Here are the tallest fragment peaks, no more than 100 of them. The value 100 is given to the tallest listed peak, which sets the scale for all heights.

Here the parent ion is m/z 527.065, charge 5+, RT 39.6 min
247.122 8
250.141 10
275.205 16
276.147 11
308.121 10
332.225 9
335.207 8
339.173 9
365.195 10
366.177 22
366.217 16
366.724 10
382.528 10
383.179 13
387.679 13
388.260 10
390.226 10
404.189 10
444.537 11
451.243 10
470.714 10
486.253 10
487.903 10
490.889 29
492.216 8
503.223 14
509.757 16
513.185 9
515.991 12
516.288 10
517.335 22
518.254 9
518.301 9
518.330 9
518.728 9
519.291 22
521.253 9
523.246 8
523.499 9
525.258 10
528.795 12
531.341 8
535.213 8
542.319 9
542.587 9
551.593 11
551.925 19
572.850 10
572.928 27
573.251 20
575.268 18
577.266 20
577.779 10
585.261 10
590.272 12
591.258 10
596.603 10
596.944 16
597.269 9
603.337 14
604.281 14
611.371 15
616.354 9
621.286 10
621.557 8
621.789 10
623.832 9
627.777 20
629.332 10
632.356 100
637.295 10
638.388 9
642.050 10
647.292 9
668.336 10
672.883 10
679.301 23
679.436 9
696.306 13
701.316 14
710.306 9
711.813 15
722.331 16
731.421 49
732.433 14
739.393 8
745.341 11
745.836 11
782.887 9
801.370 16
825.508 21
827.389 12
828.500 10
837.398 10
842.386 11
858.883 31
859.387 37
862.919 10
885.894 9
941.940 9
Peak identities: 275.205 is y(2)+ +KK, 517.335 is y(4)+ +EL, 632.356 is y(5)+ +D, 731.421 is y(6)+ +V, 366.217 is y(6)++, 366.177 is b(3)+ +HDI, 577.266 is b(9)++, 627.777 is b(10)++ +T, 701.316 is b(11)++ +F, 801.370 is b(13)++ +SL, 858.883 is b(14)++ +D, 572.928 is b(14)+++, 596.603 is b(15)+++ +A, 885.894 is b(15)-NH3++, 941.940 is b(16)-H2O++, 486.253 is int. DELK, 859.387 is b(14)++ 13C
Likeliest peptide: HDIPM[Oxidation]KDYHTFSLDALVDELKK - 99%
Formula: C118H183N29O37S
Calculated mass: 2630.3050 Da
Bond coverage: 11 of 21
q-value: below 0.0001
Residues the ladder does not order: H1-I3, P4-H9, S12-L13, E19-L20

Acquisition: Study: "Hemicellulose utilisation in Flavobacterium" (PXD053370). Sample: Flavobacterium sp. F52. Conditions of this sample: strain: DSM2064 (UW101); material: whole cells; medium: minimal A medium with xyloglucan. The digesting enzyme was trypsin. For these measurements the instrument was Orbitrap Fusion.